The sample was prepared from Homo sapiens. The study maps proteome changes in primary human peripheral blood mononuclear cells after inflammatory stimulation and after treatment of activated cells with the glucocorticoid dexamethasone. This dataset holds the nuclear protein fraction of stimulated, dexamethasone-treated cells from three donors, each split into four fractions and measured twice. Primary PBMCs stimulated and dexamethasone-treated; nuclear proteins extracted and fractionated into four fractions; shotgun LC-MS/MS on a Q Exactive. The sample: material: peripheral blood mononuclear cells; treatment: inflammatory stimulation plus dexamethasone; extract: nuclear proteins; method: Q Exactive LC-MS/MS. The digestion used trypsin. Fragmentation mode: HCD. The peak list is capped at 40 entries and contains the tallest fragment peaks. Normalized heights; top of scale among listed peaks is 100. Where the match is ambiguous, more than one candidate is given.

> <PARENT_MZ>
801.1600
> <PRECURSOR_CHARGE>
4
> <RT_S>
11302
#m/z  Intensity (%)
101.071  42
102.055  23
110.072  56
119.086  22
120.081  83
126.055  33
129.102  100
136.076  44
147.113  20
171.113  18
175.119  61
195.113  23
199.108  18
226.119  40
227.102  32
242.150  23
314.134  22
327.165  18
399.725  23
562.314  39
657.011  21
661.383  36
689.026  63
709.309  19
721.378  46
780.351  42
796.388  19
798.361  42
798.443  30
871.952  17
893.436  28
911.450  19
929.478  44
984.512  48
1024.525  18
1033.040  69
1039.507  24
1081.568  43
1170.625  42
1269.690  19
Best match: TPGAPESSALQPPPQSSEGLVGALMHVMQKR picked at isotope +1
P(correct): 0.90
Theoretical neutral mass: 3199.6118 Da | Intensity explained: 76% | Protein's organism: Homo sapiens | Precursor neutral mass: 3200.611 Da (M+1 peak)
Assignments:
101.071 immonium Q
102.055 immonium E
110.072 immonium H
171.113 a2
175.119 y1
195.113 PP internal
199.108 b2
226.119 QP internal
227.102 PE internal
242.150 LQ internal
314.134 PES internal
327.165 b4
399.725 y6++
562.314 y4
661.383 y5
689.026 y19+++
709.309 b8-H2O
721.378 y20+++
780.351 b9-H2O
798.361 b9
798.443 y6
871.952 y16++
893.436 b10-H2O
911.450 b10
929.478 y7
984.512 y18++
1024.525 y19-NH3++
1033.040 y19++
1039.507 b11
1081.568 y20++
1170.625 y10
1269.690 y11